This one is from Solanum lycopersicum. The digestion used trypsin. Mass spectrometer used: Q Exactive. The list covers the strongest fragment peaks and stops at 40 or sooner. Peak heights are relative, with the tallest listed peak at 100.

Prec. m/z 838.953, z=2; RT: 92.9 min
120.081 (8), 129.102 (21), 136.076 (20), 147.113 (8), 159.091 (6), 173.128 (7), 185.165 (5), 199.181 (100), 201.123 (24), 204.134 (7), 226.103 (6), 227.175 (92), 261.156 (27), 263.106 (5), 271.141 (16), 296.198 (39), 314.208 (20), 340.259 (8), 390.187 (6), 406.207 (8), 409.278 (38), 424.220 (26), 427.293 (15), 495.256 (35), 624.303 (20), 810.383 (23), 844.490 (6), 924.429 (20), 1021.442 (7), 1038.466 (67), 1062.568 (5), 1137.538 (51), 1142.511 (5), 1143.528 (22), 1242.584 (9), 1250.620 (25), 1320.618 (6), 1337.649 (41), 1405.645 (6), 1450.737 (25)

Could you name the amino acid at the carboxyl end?
Residue: lysine (K).

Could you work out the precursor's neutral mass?
1675.891 Da = 2 × (m/z − 1.00728).

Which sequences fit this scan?
LILSLVNNWEAYGGK
Reliability: 99%

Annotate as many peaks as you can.
129.10: y1-H2O
136.08: imm(Y)
147.11: y1
159.09: imm(W)
173.13: int LS-CO
199.18: a2
201.12: int LS
204.13: y2
227.18: b2
261.16: y3
296.20: int ILS-H2O
314.21: int ILS
340.26: b3
406.21: y4-H2O
409.28: b4-H2O
424.22: y4
427.29: b4
495.26: y5
624.30: y6
810.38: y7
924.43: y8
1021.44: y9-NH3
1038.47: y9
1137.54: y10
1250.62: y11
1320.62: y12-NH3
1337.65: y12
1450.74: y13